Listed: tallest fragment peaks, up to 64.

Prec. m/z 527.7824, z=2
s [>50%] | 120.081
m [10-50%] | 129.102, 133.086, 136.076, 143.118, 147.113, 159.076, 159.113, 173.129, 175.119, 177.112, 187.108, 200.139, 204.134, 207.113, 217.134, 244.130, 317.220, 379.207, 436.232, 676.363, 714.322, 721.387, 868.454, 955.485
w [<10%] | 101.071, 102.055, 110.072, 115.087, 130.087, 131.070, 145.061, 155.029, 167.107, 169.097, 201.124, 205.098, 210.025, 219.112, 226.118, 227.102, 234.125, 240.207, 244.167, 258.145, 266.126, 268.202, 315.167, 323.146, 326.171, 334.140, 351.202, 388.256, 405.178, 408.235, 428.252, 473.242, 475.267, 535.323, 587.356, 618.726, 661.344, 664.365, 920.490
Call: none found
Measured neutral mass: 1053.550 Da

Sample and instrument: The proteins were cleaved with trypsin. Analysis was carried out on Q Exactive.